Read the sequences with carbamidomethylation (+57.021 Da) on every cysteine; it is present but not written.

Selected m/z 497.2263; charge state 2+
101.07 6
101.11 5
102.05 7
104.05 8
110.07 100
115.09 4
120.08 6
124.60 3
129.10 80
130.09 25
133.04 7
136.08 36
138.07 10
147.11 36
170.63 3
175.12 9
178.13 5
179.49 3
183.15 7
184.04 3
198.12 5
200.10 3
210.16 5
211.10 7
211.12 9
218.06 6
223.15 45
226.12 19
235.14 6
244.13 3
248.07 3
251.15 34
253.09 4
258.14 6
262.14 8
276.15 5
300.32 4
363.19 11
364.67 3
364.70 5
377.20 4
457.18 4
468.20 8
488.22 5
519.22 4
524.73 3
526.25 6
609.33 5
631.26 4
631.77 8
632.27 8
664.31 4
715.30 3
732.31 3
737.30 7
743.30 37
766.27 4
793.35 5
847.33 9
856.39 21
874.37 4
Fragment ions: 147.11 -> y1 | 262.14 -> y2 | 363.19 -> y3 | 526.25 -> y4 | 743.30 -> y6 | 856.39 -> y7 | 251.15 -> b2 | 468.20 -> b4 | 631.26 -> b5 | 732.31 -> b6 | 847.33 -> b7 | 129.10 -> y1-H2O | 130.09 -> y1-NH3 | 244.13 -> y2-H2O | 223.15 -> a2 | 488.22 -> p-H2O(2+) | 218.06 -> internal GC | 101.11 -> Imm-K | 110.07 -> Imm-H | 133.04 -> Imm-C(cam) | 136.08 -> Imm-Y
Call: HLGCYTDK (99%)
Modifications: only the fixed ones
Chemical formula: C42H64N12O14S
Calculated monoisotopic mass: 992.4386 Da
Precursor mass error: -0.5 ppm
Cleavages seen: 6 of 7
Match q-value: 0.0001
Protein: Uncharacterized protein LOC116308716 (LOC116308716, A0A6P8JFB5)
Order not fixed by the main ion series: G3-C4

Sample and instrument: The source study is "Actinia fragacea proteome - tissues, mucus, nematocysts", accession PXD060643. The specimen is from Actinia fragacea. Digestion was done with trypsin. The spectra were recorded on Q Exactive HF.